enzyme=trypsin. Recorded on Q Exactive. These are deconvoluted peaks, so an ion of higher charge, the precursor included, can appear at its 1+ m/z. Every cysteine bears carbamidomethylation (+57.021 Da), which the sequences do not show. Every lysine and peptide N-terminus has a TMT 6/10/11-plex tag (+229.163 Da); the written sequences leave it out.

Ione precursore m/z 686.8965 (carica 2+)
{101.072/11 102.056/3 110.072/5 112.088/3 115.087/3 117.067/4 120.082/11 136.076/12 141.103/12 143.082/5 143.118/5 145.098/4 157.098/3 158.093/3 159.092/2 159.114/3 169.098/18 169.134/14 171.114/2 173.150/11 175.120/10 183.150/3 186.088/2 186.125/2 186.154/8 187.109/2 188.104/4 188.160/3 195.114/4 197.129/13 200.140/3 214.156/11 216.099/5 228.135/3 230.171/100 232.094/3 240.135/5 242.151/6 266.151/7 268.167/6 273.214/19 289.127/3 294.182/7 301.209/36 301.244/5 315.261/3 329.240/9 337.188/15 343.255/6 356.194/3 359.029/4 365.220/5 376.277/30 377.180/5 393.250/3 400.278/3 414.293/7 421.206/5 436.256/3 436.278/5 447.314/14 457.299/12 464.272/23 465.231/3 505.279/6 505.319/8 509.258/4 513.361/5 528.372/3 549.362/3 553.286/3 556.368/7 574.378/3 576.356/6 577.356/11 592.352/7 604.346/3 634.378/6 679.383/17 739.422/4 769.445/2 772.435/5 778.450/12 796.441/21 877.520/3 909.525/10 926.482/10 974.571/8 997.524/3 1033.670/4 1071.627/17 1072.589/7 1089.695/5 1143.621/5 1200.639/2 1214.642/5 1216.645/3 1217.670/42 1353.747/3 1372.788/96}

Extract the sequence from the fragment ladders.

The precursor, m/z 686.8965 with charge state 2+, has neutral mass 1371.778 Da.

y ladder from the C-terminus, baseline water + proton = 19.018:
y1 376.277: +357.259 = K(+229.16)
y2 447.314: +71.037 = A
y3 576.356: +129.042 = E
y4 739.422: +163.066 = Y
y5 796.441: +57.019 = G
y6 909.525: +113.084 = L/I
y7 1072.589: +163.064 = Y
From: last y ion; to: whole peptide (MH+); difference: 300.20 = A with the terminal +229.16

b series from the N-terminal end, starting value H+ (1.007):
b1 301.209: +300.202 = A with the terminal +229.16
b2 464.272: +163.063 = Y
b3 577.356: +113.084 = L/I
b4 634.378: +57.022 = G
b6 926.482: +292.104 = possibly E + Y
b7 997.524: +71.042 = A
The last b ion falls 357.25 short of MH+ minus water, which corresponds to K(+229.16)

Spectrum assigned to AYLGYEAK (calc. 1371.780 Da). The masses do not tell L from I, so that choice is not read from the ladders.

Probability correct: 0.99
Matched peaks:
* 102.056 = imm E
* 136.076 = imm Y
* 230.171 = intact tag
* 273.214 = a1
* 301.209 = b1
* 376.277 = y1
* 436.278 = a2
* 447.314 = y2
* 464.272 = b2
* 549.362 = a3
* 576.356 = y3
* 577.356 = b3
* 634.378 = b4
* 739.422 = y4
* 796.441 = y5
* 909.525 = y6
* 926.482 = b6
* 997.524 = b7
* 1072.589 = y7
* 1372.788 = precursor